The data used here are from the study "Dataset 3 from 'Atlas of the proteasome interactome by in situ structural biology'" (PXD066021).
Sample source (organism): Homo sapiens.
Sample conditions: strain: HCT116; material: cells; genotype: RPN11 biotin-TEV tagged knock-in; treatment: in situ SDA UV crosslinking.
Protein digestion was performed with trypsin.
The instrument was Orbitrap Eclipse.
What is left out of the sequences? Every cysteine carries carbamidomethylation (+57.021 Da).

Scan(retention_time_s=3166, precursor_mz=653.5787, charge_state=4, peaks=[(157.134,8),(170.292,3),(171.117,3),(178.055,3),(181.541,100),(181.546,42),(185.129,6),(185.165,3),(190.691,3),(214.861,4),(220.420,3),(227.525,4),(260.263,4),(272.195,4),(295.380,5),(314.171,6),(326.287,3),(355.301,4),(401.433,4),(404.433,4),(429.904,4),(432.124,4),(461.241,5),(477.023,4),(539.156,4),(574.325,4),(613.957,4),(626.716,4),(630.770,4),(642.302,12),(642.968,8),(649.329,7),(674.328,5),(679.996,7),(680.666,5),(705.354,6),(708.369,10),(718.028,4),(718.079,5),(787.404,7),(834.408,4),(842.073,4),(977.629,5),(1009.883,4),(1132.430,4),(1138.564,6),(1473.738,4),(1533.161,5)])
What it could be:
1) LAEFIIGM(+15.99)M(+15.99)GTLCAPARDEEVKK (strong, 90%)
Modifications: oxidation on M8 and oxidation on M9
Calculated monoisotopic mass: 2610.2856 Da
Mass error: +0.0 ppm
Explained intensity: 19%
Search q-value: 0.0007
From protein: T-complex protein 11-like protein 1 (TCP11L1, Q9NUJ3)
Organism: Homo sapiens
Observed mass: 2610.286 Da
Residues the ladder does not order: L1-A2, G7-M9, G10-T11, L12-K23
Annotated peaks: a2 at 157.134; b2 at 185.129; b3 at 314.171; b4 at 461.241; b5 at 574.325; y17^3 at 642.302; p-17^4 at 649.329; y18^3 at 679.996; y12^2 at 708.369; y14^2 at 787.404